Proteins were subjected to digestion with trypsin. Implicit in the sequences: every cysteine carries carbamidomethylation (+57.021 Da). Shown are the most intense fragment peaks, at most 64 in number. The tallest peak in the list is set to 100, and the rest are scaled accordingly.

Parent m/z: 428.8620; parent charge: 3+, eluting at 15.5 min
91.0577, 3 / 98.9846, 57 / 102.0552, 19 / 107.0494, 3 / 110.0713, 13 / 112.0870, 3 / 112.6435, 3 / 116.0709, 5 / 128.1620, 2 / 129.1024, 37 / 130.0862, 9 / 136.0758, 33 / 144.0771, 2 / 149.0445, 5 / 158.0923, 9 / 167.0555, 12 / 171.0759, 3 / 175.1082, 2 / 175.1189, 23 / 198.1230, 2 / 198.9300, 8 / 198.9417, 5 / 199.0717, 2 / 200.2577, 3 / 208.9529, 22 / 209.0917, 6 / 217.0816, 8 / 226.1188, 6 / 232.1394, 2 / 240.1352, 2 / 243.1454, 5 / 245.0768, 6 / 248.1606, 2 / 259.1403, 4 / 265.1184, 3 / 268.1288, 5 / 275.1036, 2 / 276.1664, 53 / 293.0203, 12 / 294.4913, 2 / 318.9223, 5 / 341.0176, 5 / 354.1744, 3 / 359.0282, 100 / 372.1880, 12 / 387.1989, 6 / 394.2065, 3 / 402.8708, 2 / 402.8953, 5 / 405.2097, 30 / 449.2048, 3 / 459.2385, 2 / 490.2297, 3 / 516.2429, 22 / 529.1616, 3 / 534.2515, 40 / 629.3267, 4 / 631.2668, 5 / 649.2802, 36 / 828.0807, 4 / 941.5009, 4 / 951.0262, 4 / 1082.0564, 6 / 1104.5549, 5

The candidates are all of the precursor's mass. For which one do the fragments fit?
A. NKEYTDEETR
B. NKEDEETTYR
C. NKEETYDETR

The answer is A. The b and y ion matches total 8 for A, 3 for B and 5 for C.

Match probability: 98%
Labelled peaks: Imm-E = 102.0552; Imm-R-NH3 = 112.0870; Imm-Y = 136.0758; y1-NH3 = 158.0923; y1 = 175.1189; internal TD-H2O = 199.0717; internal TD = 217.0816; b2-NH3 = 226.1188; b2 = 243.1454; internal DE = 245.0768; y2-NH3 = 259.1403; internal YT = 265.1184; b4²⁺ = 268.1288; y2 = 276.1664; b3-H2O = 354.1744; b3 = 372.1880; y3-H2O = 387.1989; y3 = 405.2097; y4-H2O = 516.2429; y4 = 534.2515; y5-H2O = 631.2668; y5 = 649.2802